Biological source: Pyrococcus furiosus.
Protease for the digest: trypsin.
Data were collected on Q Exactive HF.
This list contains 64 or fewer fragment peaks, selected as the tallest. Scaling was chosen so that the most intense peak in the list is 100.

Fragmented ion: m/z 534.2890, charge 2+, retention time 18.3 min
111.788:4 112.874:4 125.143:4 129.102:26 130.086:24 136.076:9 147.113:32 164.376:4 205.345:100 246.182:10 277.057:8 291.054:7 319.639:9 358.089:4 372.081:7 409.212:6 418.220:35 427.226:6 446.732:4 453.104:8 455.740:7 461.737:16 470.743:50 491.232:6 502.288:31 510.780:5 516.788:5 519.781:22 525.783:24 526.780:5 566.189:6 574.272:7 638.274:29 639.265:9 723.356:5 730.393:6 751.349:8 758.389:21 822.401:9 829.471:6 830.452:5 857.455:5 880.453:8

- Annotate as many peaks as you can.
  * 147.113 = y(1) +K
* 246.182 = y(2) +V
* 491.232 = b(5)
* 638.274 = b(6) +M[Oxidation]
* 319.639 = b(6) 2+
* 751.349 = b(7) +I
* 822.401 = b(8) +A
* 129.102 = y(1)-H2O
* 130.086 = y(1)-NH3
* 574.272 = b(6)-CH4SO
* 758.389 = b(8)-CH4SO
* 723.356 = a(7)
* 502.288 = precursor-CH4SO 2+
* 525.783 = precursor-NH3 2+
* 136.076 = immonium Y

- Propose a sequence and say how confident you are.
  {"RGGYGM[Oxidation]IAVK": "almost certain, 99%"}

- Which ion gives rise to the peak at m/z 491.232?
  m/z 491.232, ion b(5), the first 5 residues (RGGYG), charge 1+.